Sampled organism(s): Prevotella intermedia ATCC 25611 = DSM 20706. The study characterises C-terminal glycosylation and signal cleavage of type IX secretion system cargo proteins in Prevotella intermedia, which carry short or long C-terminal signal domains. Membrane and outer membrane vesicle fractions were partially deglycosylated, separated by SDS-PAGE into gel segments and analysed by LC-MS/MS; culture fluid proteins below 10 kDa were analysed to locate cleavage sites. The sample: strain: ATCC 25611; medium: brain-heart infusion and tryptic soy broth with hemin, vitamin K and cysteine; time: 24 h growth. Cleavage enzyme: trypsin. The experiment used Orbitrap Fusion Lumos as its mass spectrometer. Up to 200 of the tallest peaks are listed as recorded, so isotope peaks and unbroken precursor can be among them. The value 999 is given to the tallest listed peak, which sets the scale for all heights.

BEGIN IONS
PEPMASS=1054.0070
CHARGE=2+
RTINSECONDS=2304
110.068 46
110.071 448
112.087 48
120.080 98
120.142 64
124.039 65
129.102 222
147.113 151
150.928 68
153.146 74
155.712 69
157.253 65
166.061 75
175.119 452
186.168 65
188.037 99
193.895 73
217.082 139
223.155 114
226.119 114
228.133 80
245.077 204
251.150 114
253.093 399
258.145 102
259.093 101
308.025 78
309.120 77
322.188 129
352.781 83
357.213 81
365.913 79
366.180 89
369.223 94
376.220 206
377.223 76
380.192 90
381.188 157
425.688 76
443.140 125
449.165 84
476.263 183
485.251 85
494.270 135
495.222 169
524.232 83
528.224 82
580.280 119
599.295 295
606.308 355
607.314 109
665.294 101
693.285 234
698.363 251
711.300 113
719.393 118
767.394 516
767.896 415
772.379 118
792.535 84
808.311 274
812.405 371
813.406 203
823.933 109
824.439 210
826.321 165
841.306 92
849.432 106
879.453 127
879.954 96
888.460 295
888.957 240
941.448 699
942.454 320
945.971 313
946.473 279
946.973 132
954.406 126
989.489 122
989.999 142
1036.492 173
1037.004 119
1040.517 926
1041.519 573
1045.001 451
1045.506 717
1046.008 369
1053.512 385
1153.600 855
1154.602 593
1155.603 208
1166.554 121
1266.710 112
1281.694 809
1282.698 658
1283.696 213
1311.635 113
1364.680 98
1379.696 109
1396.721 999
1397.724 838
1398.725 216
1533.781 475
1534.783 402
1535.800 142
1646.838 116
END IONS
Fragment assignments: 110.071: imm H, 112.087: imm R-NH3, 120.080: imm F, 175.119: y1, 217.082: b2, 223.155: int LH-CO, 245.077: int N[Deamidated]E, 251.150: int LH, 253.093: int HD, 322.188: y2, 357.213: int DKL, 366.180: int LHD, 380.192: int ELH, 381.188: int HDK, 443.140: b4-H2O, 485.251: y3, 494.270: int LHDK, 495.222: int N[Deamidated]ELH, 599.295: y4, 693.285: b6-H2O, 698.363: y5, 711.300: b6, 767.394: y12++, 767.896: y12++ isotope, 808.311: b7-H2O, 812.405: y6, 813.406: y6 isotope, 823.933: y13++, 824.439: y13++ isotope, 826.321: b7, 879.453: y14-H2O++, 879.954: y14-H2O++ isotope, 888.460: y14++, 888.957: y14++ isotope, 941.448: y7, 942.454: y7 isotope, 945.971: y15++, 946.473: y15++ isotope, 946.973: y15++ 2nd isotope, 989.489: y16++, 989.999: y16++ isotope, 1040.517: y8, 1041.519: y8 isotope, 1045.001: precursor-H2O++, 1045.506: precursor-H2O++ isotope, 1046.008: precursor-H2O++ 2nd isotope, 1153.600: y9, 1154.602: y9 isotope, 1155.603: y9 2nd isotope, 1281.694: y10, 1282.698: y10 isotope, 1283.696: y10 2nd isotope, 1379.696: y11-NH3, 1396.721: y11, 1397.724: y11 isotope, 1398.725: y11 2nd isotope, 1533.781: y12, 1534.783: y12 isotope
Putative peptide: ESN[Deamidated]ELHDKLVENVNYFR
How sure: 99%
Elemental formula: C92H139N25O32
Precursor mass error: -1.1 ppm
Share of listed intensity explained: 77%
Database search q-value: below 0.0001
Protein: 2-amino-3-ketobutyrate coenzyme A ligase (kbl, A0A2G9II59)
Taxon: Prevotella intermedia
Precursor neutral mass: 2105.999 Da
Residues the ladder does not order: none